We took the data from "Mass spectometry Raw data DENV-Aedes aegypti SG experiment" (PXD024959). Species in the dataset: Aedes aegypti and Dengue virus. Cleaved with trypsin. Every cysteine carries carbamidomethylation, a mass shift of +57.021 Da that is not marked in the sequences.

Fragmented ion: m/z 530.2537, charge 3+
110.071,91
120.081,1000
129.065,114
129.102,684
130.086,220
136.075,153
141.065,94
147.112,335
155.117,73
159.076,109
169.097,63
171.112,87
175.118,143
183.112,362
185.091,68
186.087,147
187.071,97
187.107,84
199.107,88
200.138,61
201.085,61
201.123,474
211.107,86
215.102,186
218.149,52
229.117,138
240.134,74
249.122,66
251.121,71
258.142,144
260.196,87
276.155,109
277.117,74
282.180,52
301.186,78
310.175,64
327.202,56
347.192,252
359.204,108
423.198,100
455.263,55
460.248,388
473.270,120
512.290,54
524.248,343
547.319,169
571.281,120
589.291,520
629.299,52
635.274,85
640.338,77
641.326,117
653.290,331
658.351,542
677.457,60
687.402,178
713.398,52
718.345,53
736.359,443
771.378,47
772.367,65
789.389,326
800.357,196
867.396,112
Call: KGSSIGQMFETTM(ox)R (confidence 0.99)
PTMs: oxidation on M13
Intensity explained: 49%
Backbone bonds with an ion: 7 of 13
Interpreted peaks:
110.071,91 ?
120.081,1000 Imm-F
129.065,114 ?
129.102,684 ?
130.086,220 ?
136.075,153 ?
141.065,94 ?
147.112,335 ?
155.117,73 ?
159.076,109 ?
169.097,63 b2-NH3
171.112,87 ?
175.118,143 y1
183.112,362 ?
185.091,68 ?
186.087,147 ?
187.071,97 ?
187.107,84 ?
199.107,88 ?
200.138,61 ?
201.085,61 ?
201.123,474 ?
211.107,86 ?
215.102,186 ?
218.149,52 ?
229.117,138 ?
240.134,74 internal-SIG-H2O
249.122,66 ?
251.121,71 ?
258.142,144 internal-SIG
260.196,87 ?
276.155,109 ?
277.117,74 ?
282.180,52 ?
301.186,78 ?
310.175,64 ?
327.202,56 ?
347.192,252 ?
359.204,108 y3-CH4SO
423.198,100 y3
455.263,55 b5-H2O
460.248,388 y4-CH4SO
473.270,120 b5
512.290,54 ?
524.248,343 y4
547.319,169 ?
571.281,120 ?
589.291,520 y5-CH4SO
629.299,52 ?
635.274,85 y5-H2O
640.338,77 b7-H2O
641.326,117 b7-NH3
653.290,331 y5
658.351,542 b7
677.457,60 ?
687.402,178 ?
713.398,52 ?
718.345,53 ?
736.359,443 y6-CH4SO
771.378,47 b8-H2O
772.367,65 b8-NH3
789.389,326 b8
800.357,196 y6
867.396,112 y7-CH4SO